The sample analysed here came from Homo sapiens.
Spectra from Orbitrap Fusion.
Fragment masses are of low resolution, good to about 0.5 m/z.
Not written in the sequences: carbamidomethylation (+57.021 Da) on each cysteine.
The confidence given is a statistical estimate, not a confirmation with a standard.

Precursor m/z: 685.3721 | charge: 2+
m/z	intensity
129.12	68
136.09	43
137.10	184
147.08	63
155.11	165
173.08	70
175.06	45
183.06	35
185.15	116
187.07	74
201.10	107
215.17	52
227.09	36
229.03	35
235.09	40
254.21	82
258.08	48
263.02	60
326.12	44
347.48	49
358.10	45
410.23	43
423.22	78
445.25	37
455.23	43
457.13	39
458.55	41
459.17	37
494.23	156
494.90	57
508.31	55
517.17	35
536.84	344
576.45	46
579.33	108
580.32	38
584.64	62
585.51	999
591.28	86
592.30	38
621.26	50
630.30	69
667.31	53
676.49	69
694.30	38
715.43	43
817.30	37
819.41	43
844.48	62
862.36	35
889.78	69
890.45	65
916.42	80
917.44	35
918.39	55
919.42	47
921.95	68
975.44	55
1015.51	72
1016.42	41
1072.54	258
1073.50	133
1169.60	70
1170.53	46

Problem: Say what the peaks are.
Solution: 137.10: y1-18; 155.11: y1; 173.08: a2; 183.06: b2-18; 201.10: b2; 254.21: y2; 508.31: b5-18; 536.84: y9^2+; 579.33: y5; 580.32: y5 isotope; 585.51: y10^2+; 676.49: p-18^2+; 715.43: y6; 844.48: y7; 975.44: y8; 1072.54: y9; 1073.50: y9 isotope; 1169.60: y10; 1170.53: y10 isotope

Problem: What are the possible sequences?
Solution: EAPPMEK(+8)PEVVK(+8), 99%

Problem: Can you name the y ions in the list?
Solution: y1, y2, y5, y6, y7, y8, y9 and y10.

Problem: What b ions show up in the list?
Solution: b2.

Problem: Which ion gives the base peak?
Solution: The signal at m/z 585.51 is annotated y10^2+: the last 10 residues (PPMEKPEVVK), charge 2+.